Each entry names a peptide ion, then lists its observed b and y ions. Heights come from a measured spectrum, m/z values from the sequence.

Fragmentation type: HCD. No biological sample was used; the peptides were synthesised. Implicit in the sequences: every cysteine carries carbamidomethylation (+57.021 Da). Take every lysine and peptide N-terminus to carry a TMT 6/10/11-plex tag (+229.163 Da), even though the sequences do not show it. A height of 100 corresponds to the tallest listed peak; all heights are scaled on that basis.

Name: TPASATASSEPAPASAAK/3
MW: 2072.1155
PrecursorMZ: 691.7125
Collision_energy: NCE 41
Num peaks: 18
331.22 52 b1
376.28 100 y1
387.24 34 y6 2+
447.31 73 y2
499.31 24 b3
518.35 41 y3
586.34 37 b4
605.38 93 y4
657.38 66 b5
676.42 39 y5
758.42 43 b6
773.47 96 y6
829.46 21 b7
844.51 8 y7
916.49 14 b8
941.56 40 y8
1003.53 9 b9
1132.57 15 b10

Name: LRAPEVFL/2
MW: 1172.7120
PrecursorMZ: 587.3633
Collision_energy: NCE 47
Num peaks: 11
132.10 10 y1
279.17 16 y2
334.23 29 b4 2+
343.25 2 b1
398.75 100 b5 2+
448.28 4 b6 2+
499.36 7 b2
570.39 14 b3
667.45 4 b4
796.49 55 b5
895.56 3 b6

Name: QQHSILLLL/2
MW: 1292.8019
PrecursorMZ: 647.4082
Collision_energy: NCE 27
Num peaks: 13
245.19 5 y2
355.69 10 b4 2+
358.27 1 y3
412.23 23 b5 2+
468.78 97 b6 2+
471.35 1 y4
525.32 100 b7 2+
581.86 29 b8 2+
623.35 2 b3
710.38 2 b4
823.46 5 b5
936.55 5 b6
1049.63 3 b7

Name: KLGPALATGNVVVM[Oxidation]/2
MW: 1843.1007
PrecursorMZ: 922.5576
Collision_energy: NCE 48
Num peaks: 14
166.05 100 y1
265.12 32 y2
555.38 70 b7 2+
587.43 70 b1
605.90 16 b8 2+
634.41 12 b9 2+
691.43 12 b10 2+
700.51 18 b2
757.53 22 b3
854.59 4 b4
925.62 20 b5
1038.71 12 b6
1109.74 4 b7
1381.86 4 b10

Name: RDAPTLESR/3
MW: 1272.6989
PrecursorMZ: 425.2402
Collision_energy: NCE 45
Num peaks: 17
175.12 100 y1
193.64 27 b1 2+
251.15 60 b2 2+
262.15 54 y2
286.67 10 b3 2+
335.20 9 b4 2+
385.72 12 b5 2+
386.27 5 b1
387.21 2 y7 2+
391.19 14 y3
501.30 7 b2
504.28 15 y4
572.34 3 b3
605.33 17 y5
702.38 10 y6
770.44 4 b5
773.42 5 y7